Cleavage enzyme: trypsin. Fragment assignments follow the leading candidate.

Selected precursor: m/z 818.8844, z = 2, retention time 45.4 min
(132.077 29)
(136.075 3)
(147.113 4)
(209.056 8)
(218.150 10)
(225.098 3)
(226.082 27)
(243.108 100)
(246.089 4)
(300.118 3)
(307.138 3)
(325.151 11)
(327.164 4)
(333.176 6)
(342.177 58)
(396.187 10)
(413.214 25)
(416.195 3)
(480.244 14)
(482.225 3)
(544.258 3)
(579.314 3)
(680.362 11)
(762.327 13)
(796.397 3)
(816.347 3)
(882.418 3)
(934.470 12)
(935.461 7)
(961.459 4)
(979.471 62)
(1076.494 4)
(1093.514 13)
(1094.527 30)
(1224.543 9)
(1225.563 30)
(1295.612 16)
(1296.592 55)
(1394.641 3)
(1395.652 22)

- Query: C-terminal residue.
  Lysine, written K.

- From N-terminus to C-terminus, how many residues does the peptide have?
  It has 15 residues.

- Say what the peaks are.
  y1+ 147.113 | y2+ 218.150 | b2-H2O+ 225.098 | b2-NH3+ 226.082 | b2+ 243.108 | internal MN 246.089 | internal PSN(+0.98) 300.118 | b3-NH3+ 325.151 | y3+ 333.176 | b3+ 342.177 | b4-NH3+ 396.187 | b4+ 413.214 | internal VAMN 416.195 | y4+ 480.244 | b5+ 544.258 | y5+ 579.314 | y6+ 680.362 | y8+ 882.418 | y9-H2O+ 961.459 | y9+ 979.471 | y10-NH3+ 1076.494 | y10+ 1093.514

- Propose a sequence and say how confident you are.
  NQVAMNPSN(+0.98)TVFDAK [98%]

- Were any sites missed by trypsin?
  No.

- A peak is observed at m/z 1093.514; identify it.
  m/z 1093.514 = y10+; the last 10 residues (NPSNTVFDAK), charge 1+.

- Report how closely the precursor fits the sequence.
  Theoretical m/z 818.8854; mass error -1.2 ppm.